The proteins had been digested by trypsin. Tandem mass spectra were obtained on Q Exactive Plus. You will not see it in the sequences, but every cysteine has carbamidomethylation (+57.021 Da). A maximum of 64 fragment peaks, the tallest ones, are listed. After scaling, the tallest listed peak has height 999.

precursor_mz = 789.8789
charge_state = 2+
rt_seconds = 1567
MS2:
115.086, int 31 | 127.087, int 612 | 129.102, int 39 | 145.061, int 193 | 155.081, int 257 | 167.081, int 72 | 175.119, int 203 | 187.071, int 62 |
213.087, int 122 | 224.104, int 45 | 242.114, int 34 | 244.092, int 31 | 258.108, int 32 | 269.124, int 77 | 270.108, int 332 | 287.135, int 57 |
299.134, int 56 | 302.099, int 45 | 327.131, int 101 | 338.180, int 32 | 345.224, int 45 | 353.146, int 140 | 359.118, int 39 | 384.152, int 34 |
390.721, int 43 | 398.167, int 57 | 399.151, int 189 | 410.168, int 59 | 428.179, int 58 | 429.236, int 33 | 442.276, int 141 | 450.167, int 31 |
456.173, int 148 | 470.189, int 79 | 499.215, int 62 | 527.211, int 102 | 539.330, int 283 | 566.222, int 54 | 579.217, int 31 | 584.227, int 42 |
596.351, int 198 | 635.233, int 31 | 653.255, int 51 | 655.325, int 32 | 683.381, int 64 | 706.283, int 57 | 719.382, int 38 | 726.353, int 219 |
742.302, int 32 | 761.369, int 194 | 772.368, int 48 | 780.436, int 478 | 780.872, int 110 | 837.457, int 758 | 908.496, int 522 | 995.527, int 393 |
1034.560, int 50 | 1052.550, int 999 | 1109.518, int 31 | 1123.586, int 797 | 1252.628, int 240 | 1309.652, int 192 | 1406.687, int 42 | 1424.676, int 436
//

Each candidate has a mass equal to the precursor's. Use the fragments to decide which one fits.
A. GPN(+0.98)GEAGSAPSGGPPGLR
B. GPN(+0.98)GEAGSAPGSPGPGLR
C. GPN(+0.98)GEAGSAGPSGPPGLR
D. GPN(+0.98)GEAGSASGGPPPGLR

The answer is C. b and y ions matched to peaks: 22 for A, 22 for B, 24 for C and 21 for D.

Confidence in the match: confident, 99%
Interpreted peaks: 1052.550 (y12); 1123.586 (y13); 837.457 (y9); 127.087 (a2); 908.496 (y10); 780.436 (y8); 1424.676 (y16); 995.527 (y11); 270.108 (b3); 539.330 (y5); 155.081 (b2); 1252.628 (y14); 175.119 (y1); 596.351 (y6); 761.369 (y17 2+); 145.061 (int. GS); 1309.652 (y15); 399.151 (int. PN(+0.98)GE); 456.173 (b5); 442.276 (y4); 213.087 (int. PN(+0.98)); 780.872 (parent-H2O 2+); 527.211 (b6); 327.131 (b4); 470.189 (int. PN(+0.98)GEA); 683.381 (y7); 187.071 (int. GE); 499.215 (a6); 428.179 (a5); 287.135 (int. AGSA); 299.134 (a4); 566.222 (b7-H2O); 653.255 (b8-H2O); 302.099 (int. N(+0.98)GE); 345.224 (y3); 584.227 (b7); 242.114 (a3); 742.302 (b9); 655.325 (y15 2+); 258.108 (int. GEA)